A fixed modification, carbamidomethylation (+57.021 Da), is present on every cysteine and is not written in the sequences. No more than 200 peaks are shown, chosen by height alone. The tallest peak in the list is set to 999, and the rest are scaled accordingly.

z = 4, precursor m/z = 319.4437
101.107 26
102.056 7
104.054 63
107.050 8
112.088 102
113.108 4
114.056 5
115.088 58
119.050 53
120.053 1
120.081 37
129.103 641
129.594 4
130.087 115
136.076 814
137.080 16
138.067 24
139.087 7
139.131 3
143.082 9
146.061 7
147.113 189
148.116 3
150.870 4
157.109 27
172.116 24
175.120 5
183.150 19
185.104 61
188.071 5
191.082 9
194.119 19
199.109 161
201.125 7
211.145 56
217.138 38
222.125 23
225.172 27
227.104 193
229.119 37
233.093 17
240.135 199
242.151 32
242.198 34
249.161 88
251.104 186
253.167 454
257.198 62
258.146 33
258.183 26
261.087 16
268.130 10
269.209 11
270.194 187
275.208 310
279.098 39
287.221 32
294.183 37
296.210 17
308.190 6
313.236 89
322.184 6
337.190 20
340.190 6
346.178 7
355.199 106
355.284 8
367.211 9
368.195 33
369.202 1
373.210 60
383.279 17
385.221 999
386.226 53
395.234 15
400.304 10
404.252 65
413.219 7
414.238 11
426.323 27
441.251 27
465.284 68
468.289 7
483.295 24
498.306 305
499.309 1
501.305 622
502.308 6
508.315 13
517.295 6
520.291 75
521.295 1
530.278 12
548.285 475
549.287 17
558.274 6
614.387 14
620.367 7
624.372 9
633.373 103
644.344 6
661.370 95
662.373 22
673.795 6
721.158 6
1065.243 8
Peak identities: y_1 (147.113); y_2 (275.208); y_3 (404.252); y_4 (501.305); y_5 (614.387); b_2 (270.194); b_3 (383.279); b_4 (498.306); b_5 (661.370); y_1-H2O (129.103); y_1-NH3 (130.087); y_2-H2O (257.198); y_2-NH3 (258.183); y_2-NH3++ (129.594); y_3-NH3++ (194.119); y_4-H2O (483.295); y_4-H2O++ (242.151); b_2-NH3 (253.167); b_5-NH3 (644.344); b_5-H2O++ (322.184); a_2 (242.198); a_3 (355.284); a_5 (633.373); int LP-CO (183.150); int PE-CO (199.109); int LD-CO (201.125); int LP (211.145); int PE (227.104); int LD (229.119); int EK-H2O (240.135); int DY-CO (251.104); int EK (258.146); int DY (279.098); int PEK-H2O (337.190); int LPE (340.190); int PEK (355.199); int RLD (385.221); int RLDY (548.285); imm K (101.107); imm E (102.056); imm R-NH3 (112.088); imm Y (136.076); imm Y iso1 (137.080); y_1 iso1 (148.116); int RLD iso1 (386.226); b_4 iso1 (499.309); y_4 iso1 (502.308); int RLDY iso1 (549.287); b_5 iso1 (662.373)
Candidate sequences:
1. IRLDYLPEKK: high
Modified residues: none
Precursor error: +4.9 ppm
Explained intensity: 85%
Backbone bonds with an ion: 8 of 9
Protein: Urocanate hydratase (hutU, A0A0B7GRK8)
Order not shown by the fragments: I1-R2

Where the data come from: Experimental condition: material: cell pellet. Digest: trypsin. Source instrument: Q Exactive.